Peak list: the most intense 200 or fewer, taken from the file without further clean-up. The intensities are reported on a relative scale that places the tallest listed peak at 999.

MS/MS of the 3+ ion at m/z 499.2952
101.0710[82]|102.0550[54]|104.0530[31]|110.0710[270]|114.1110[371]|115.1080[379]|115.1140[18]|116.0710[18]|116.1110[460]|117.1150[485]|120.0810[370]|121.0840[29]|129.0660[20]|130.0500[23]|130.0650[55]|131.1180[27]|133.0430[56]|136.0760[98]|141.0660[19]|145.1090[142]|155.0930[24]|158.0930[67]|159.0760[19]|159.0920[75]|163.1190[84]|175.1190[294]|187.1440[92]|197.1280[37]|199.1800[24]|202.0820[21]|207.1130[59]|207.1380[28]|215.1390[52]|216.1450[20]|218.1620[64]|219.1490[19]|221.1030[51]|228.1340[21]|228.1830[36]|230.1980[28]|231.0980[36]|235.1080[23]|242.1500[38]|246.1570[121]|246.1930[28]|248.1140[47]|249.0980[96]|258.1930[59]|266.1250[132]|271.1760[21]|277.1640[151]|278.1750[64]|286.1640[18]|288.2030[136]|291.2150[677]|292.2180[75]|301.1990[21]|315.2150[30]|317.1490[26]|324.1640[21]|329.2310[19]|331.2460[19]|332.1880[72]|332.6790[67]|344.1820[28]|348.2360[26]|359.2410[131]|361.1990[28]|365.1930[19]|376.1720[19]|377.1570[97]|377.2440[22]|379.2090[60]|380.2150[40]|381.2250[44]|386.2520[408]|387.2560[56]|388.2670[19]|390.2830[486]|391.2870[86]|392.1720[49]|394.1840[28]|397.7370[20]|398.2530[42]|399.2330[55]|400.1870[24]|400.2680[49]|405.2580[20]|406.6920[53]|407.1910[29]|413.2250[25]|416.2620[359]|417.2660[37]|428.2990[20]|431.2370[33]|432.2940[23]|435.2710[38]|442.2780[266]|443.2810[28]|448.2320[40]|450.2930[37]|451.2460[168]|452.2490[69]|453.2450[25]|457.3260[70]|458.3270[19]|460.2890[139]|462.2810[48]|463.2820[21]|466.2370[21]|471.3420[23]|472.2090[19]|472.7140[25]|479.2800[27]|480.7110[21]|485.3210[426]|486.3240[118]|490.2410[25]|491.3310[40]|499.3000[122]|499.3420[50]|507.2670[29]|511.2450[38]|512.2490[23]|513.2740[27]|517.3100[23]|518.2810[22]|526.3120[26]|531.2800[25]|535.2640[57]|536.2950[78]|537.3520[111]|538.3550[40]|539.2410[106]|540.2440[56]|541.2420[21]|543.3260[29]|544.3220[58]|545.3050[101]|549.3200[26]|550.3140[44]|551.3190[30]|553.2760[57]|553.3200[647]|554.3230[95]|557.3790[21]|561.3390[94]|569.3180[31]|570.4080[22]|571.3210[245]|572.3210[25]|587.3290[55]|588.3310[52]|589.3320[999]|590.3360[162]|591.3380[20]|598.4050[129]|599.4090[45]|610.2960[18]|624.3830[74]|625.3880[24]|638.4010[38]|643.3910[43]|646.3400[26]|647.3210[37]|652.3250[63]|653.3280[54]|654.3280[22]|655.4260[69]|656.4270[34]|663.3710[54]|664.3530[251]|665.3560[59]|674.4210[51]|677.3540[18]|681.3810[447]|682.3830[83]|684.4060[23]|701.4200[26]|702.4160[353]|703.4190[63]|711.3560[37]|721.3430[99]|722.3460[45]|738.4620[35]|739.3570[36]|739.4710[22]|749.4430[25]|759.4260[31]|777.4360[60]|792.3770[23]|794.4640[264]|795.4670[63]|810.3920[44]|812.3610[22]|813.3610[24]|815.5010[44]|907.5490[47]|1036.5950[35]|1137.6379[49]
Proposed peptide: (+144.10)-TLTEILQHQIR - 99%
Calculated mass: 1494.8640 Da
Precursor error: -0.2 ppm
Share of listed intensity explained: 54%
Cleavages seen: 10 of 10
Fragment annotation:
589.3320: b_4
553.3200: y_4
117.1150: reporter
116.1110: reporter
681.3810: y_5
115.1080: reporter
114.1110: reporter
416.2620: y_3
702.4160: b_5
175.1190: y_1
110.0710: imm. H
442.2780: b_3-H2O
794.4640: y_6
664.3530: y_5-NH3
571.3210: b_4-H2O
590.3360: b_4 isotope
277.1640: y_4 2+
145.1090: tag ion
460.2890: b_3
288.2030: y_2
266.1250: internal-QH
359.2410: b_2
246.1570: b_1
554.3230: y_4 isotope
561.3390: a_4
187.1440: internal-LT-CO
682.3830: y_5 isotope
101.0710: imm. Q
536.2950: y_4-NH3
158.0930: y_1-NH3
332.6790: y_5-NH3 2+
218.1620: a_1
703.4190: b_5 isotope
795.4670: y_6 isotope
777.4360: y_6-NH3
379.2090: internal-LQH
665.3560: y_5-NH3 isotope
399.2330: y_3-NH3
102.0550: imm. E
215.1390: internal-LT
674.4210: a_5
1137.6379: y_9
907.5490: y_7
815.5010: b_6
398.2530: y_3-H2O
242.1500: internal-LQ
197.1280: internal-LT-H2O
417.2660: y_3 isotope
231.0980: internal-TE
1036.5950: y_8
569.3180: y_9 2+
507.2670: internal-LQHQ
443.2810: b_3-H2O isotope
344.1820: internal-LTE
394.1840: internal-QHQ
572.3210: b_4-H2O isotope
684.4060: b_5-H2O
432.2940: a_3
271.1760: y_2-NH3
397.7370: y_6 2+
216.1450: internal-LT isotope
591.3380: b_4 2nd isotope
331.2460: a_2
115.1140: reporter

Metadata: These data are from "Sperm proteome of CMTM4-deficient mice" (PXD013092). Species sampled: Mus musculus. Sample conditions: material: sperm; itraq mix: Cmtm4 knockout and wild type. Protein digestion was performed with trypsin. Acquisition was done on Q Exactive.